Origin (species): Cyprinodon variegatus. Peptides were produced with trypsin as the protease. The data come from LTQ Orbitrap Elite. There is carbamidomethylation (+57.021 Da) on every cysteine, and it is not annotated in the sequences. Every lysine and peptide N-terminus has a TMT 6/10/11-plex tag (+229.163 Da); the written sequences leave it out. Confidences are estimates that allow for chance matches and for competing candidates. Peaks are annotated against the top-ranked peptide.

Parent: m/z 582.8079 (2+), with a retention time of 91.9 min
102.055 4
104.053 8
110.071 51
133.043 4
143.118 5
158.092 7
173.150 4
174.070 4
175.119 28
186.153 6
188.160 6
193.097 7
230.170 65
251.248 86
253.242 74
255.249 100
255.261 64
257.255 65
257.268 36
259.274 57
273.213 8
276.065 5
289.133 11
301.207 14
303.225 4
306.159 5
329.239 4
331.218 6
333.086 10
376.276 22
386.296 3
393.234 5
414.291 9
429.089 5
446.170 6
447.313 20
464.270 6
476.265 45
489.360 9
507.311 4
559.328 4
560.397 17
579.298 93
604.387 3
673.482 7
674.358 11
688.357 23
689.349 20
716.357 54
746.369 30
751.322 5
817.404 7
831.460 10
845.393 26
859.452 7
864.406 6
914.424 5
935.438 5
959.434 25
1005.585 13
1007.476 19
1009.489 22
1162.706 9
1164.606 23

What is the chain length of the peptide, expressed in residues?
8 residues.

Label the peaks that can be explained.
y1 +R: 175.119
y2 +M: 306.159
y4 +GL: 476.265
y6 +CD: 751.322
y7 +L: 864.406
b1 +A: 301.207
b2 +L: 414.291
b4 +CD: 689.349
b5 +G: 746.369
b6 +L: 859.452
y1-NH3: 158.092
y2-NH3: 289.133
a1: 273.213
a2: 386.296
a6: 831.460
precursor: 1164.606
immonium M: 104.053
immonium C(cam): 133.043
whole tag: 230.170

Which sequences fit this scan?
ALCDGLMR, probability 0.99

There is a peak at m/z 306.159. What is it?
Identity of m/z 306.159: y2 - the last 2 residues (MR), charge 1+.

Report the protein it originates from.
Enoyl-CoA hydratase, mitochondrial (A0A3Q2FGB0), residues 61 to 68.

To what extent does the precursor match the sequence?
By calculation the m/z is 582.8070, which means an error of +1.6 ppm.

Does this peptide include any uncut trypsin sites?
There are none.